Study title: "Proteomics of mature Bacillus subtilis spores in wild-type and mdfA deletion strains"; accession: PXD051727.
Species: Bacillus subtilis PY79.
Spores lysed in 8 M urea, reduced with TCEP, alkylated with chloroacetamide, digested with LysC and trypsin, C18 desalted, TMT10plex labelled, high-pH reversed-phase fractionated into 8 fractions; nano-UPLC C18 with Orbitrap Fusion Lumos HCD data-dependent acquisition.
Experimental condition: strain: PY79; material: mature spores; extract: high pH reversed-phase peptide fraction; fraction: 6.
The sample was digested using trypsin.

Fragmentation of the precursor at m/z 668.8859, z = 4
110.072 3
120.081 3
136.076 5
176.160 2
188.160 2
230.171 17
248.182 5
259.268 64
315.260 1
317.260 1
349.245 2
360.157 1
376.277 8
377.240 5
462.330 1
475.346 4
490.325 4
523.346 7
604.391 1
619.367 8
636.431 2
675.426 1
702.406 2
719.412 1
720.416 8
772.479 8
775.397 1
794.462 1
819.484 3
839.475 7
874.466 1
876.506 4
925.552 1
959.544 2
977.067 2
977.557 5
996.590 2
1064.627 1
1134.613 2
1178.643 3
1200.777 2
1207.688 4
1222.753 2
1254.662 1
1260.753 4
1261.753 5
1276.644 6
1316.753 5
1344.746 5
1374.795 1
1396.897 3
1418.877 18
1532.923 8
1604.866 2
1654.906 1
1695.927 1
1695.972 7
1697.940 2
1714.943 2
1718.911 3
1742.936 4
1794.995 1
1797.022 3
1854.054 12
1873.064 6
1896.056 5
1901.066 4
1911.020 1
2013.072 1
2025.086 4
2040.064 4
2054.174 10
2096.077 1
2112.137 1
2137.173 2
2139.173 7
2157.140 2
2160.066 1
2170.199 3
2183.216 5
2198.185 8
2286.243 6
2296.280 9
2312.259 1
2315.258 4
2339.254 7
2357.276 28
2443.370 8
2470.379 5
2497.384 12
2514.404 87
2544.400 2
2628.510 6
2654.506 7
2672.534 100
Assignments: no assignments
Hits: no reliable match
Precursor neutral mass: 2671.514 Da